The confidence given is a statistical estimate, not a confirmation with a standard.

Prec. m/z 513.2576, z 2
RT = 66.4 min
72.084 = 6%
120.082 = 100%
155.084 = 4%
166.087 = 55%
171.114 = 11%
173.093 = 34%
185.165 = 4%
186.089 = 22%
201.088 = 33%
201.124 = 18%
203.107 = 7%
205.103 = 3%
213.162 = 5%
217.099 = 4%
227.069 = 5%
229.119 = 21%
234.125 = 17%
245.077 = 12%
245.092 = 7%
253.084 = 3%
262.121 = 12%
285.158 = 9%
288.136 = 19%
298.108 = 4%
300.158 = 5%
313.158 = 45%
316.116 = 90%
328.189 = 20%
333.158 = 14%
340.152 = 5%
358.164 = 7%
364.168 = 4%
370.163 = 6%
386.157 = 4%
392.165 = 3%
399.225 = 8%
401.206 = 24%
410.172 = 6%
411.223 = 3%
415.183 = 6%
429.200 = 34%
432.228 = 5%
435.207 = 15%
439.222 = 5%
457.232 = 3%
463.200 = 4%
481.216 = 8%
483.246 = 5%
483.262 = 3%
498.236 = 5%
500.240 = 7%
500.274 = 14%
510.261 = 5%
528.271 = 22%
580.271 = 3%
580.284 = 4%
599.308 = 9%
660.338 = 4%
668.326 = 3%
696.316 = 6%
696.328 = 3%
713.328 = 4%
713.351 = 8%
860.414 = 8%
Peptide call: AEDLVANFF, probability 0.99
Mods: none
Formula: C48H68N10O15
Precursor error: +13.7 ppm
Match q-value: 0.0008
Precursor neutral mass: 1024.501 Da
Peak assignments: 166.087: y1 | 313.158: y2 | 498.236: y4 | 201.088: b2 | 316.116: b3 | 429.200: b4 | 528.271: b5 | 599.308: b6 | 713.351: b7 | 860.414: b8 | 410.172: y3-17 | 481.216: y4-17 | 580.284: y5-17 | 298.108: b3-18 | 510.261: b5-18 | 696.328: b7-17 | 173.093: a2 | 401.206: a4 | 500.274: a5 | 171.114: int(VA) | 185.165: int(LV-28) | 186.089: int(AN) | 201.124: int(DL-28) | 213.162: int(LV) | 227.069: int(ED-18) | 229.119: int(DL) | 234.125: int(NF-28) | 245.077: int(ED) | 262.121: int(NF) | 285.158: int(VAN) | 328.189: int(DLV) | 333.158: int(ANF) | 340.152: int(EDL-18) | 358.164: int(EDL) | 399.225: int(DLVA) | 432.228: int(VANF) | 457.232: int(EDLV) | 120.082: imm. F

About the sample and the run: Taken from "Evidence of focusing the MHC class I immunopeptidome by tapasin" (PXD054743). The analysed material came from Homo sapiens. The study asks whether the peptide-editing chaperone tapasin focuses the MHC class I peptide repertoire toward high-affinity ligands. MHC class I peptides were eluted from 721.220 cells engineered to express tapasin and one of three closely related allomorphs: HLA-B*44:02 (tapasin dependent), HLA-B*44:05 (tapasin independent) or HLA-B*44:05 W147A (tapasin dependent). The peptides of each line were fractionated into pools and analysed by mass spectrometry. The sample: strain: LCL 721.220; material: B-lymphoblast cell line; genotype: HLA-B*44:02 with tapasin; extract: MHC class I immunoaffinity purified peptides, acid eluted; fraction: 7. The peptides were measured without protease digestion. Spectrometer: TripleTOF 5600.